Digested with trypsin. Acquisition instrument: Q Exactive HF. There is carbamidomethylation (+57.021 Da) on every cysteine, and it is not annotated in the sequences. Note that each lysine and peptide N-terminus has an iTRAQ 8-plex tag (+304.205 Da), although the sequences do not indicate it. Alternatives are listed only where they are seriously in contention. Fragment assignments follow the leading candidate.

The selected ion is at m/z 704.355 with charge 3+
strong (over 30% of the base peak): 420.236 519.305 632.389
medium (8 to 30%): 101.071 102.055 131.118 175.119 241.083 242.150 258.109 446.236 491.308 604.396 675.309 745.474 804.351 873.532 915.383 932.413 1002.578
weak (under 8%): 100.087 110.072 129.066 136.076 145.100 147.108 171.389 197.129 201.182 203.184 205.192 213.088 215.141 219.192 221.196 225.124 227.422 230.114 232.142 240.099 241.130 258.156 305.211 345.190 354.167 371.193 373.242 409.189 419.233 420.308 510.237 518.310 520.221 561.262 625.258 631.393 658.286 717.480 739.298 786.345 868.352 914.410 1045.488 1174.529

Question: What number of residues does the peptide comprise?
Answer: Length: 15 residues.

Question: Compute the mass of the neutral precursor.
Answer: Taking the proton mass 1.00728 off the m/z and then multiplying by 3 gives 2110.043 Da.

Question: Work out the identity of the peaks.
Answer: b(3) at 632.39, b(2) at 519.31, b(1) at 420.24, b(4) at 745.47, imm Q at 101.07, y(4)-CH4SO at 446.24, y(7)-CH4SO at 804.35, int(LQ) at 242.15, b(5) at 873.53, b(6) at 1002.58, int(QE) at 258.11, y(1) at 175.12, imm E at 102.06, a(2) at 491.31, a(3) at 604.40, y(9)-CH4SO at 1045.49, int(LQE) at 371.19, y(5)-CH4SO at 561.26, y(4) at 510.24, int(QE-H2O) at 240.10, y(7) at 868.35, int(QE-CO) at 230.11, y(3)-CH4SO at 345.19, intact tag at 305.21, y(6) at 739.30, y(3) at 409.19, y(10)-CH4SO at 1174.53, y(5) at 625.26, y(2)-CH4SO at 258.16, a(4) at 717.48

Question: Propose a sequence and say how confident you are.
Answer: DVILQELQENDTSM[Oxidation]R - confident

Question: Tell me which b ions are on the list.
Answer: b1, b2, b3, b4, b5 and b6.